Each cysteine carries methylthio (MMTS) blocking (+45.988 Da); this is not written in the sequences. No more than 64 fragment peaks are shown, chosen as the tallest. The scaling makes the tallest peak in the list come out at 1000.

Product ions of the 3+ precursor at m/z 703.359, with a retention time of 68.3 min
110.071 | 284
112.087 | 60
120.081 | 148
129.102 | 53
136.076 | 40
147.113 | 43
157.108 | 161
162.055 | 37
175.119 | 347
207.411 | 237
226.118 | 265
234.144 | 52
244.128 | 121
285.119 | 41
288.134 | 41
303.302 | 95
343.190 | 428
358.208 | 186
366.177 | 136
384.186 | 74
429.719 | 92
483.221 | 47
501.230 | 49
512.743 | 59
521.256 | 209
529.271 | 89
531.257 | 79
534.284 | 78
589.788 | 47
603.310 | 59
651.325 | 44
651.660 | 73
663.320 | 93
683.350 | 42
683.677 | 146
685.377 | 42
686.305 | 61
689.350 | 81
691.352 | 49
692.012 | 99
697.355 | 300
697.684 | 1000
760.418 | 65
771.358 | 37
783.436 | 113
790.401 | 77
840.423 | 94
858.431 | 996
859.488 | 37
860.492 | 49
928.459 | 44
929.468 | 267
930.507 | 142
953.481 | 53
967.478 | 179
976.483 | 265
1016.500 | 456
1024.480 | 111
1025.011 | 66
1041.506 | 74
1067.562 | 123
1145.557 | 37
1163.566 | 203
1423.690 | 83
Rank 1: RPSLLSEFHPGSDRPQER
Probability correct: 90%
Also possible: none
Modified residues: none; Formula: C90H142N30O29; Calculated mass: 2107.0559 Da; Bonds covered: 8 of 17; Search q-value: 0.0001; Source protein: Nuclear receptor corepressor 1 (Ncor1, Q60974); Location: 68-85; Precursor neutral mass: 2107.055 Da
Matched peaks:
110.071 | 284 "imm. H"
112.087 | 60 "imm. R-NH3"
120.081 | 148 "imm. F"
129.102 | 53 "n/a"
136.076 | 40 "n/a"
147.113 | 43 "n/a"
157.108 | 161 "y1-H2O"
162.055 | 37 "n/a"
175.119 | 347 "y1"
207.411 | 237 "n/a"
226.118 | 265 "internal PQ"
234.144 | 52 "n/a"
244.128 | 121 "n/a"
285.119 | 41 "n/a"
288.134 | 41 "n/a"
303.302 | 95 "n/a"
343.190 | 428 "y5²⁺"
358.208 | 186 "n/a"
366.177 | 136 "n/a"
384.186 | 74 "n/a"
429.719 | 92 "n/a"
483.221 | 47 "n/a"
501.230 | 49 "n/a"
512.743 | 59 "y9-NH3²⁺"
521.256 | 209 "y9²⁺"
529.271 | 89 "y4"
531.257 | 79 "n/a"
534.284 | 78 "b9²⁺"
589.788 | 47 "y10²⁺"
603.310 | 59 "n/a"
651.325 | 44 "y17³⁺"
651.660 | 73 "y17³⁺+i"
663.320 | 93 "y11²⁺"
683.350 | 42 "n/a"
683.677 | 146 "n/a"
685.377 | 42 "y5"
686.305 | 61 "n/a"
689.350 | 81 "n/a"
691.352 | 49 "n/a"
692.012 | 99 "n/a"
697.355 | 300 "prec-H2O³⁺"
697.684 | 1000 "prec-NH3³⁺"
760.418 | 65 "n/a"
771.358 | 37 "y13²⁺"
783.436 | 113 "b7"
790.401 | 77 "b14²⁺"
840.423 | 94 "n/a"
858.431 | 996 "n/a"
859.488 | 37 "n/a"
860.492 | 49 "n/a"
928.459 | 44 "n/a"
929.468 | 267 "n/a"
930.507 | 142 "b8"
953.481 | 53 "n/a"
967.478 | 179 "b17²⁺"
976.483 | 265 "y17²⁺"
1016.500 | 456 "n/a"
1024.480 | 111 "y9-NH3"
1025.011 | 66 "n/a"
1041.506 | 74 "y9"
1067.562 | 123 "b9"
1145.557 | 37 "n/a"
1163.566 | 203 "n/a"
1423.690 | 83 "b13"
Probably co-isolated: GSVFSAPSASGTPNK, charge 2, m/z 703.85; its peaks: 147.113 y1, 244.128 b3, 358.208 y3, 603.310 y6, 858.431 y9, 929.468 y10, 1016.500 y11, 1163.566 y12

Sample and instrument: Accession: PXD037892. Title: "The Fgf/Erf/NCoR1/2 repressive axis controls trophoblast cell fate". Species: Mus musculus. Conditions of this sample: strain: TSGFP trophoblast stem cell line; material: trophoblast stem cells; genotype: Tbl1x-3xFlag overexpression; treatment: PD0325901; dose: 3 µM; extract: anti-FLAG co-immunoprecipitation of nuclear extract, on-bead digest; method: Q Exactive HF. The enzyme used for digestion was trypsin. Ions fragmented via HCD.